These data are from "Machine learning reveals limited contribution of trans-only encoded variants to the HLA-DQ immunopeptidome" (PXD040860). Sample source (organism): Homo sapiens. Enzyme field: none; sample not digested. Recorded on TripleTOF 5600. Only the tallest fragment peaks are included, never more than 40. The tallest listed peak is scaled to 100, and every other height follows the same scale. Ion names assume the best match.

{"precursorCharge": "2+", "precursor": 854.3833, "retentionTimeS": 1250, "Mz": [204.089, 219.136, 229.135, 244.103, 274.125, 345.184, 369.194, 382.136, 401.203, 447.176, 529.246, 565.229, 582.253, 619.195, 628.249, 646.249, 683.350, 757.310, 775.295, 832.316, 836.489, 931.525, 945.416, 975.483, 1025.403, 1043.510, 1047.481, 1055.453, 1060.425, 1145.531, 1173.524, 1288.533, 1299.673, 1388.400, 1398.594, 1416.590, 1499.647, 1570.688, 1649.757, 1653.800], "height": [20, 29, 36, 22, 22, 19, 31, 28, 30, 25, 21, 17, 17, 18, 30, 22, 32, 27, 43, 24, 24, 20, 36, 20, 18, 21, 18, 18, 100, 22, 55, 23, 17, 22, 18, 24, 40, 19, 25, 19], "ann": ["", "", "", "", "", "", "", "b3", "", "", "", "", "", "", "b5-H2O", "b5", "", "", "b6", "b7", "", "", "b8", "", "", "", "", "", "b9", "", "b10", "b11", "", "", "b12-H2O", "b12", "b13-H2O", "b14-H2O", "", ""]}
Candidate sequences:
1) EDHTYEGLDIDQTAT [0.90]
Mods: none
Explained intensity: 43%
Bond coverage: 9 of 14
Protein match: B-cell antigen receptor complex-associated protein beta chain (CD79B, P40259)
Protein positions: 192-206
Taxon: Homo sapiens
Observed mass: 1706.752 Da
Residues whose order the peaks leave open: E1-H3, T4-Y5, T13-T15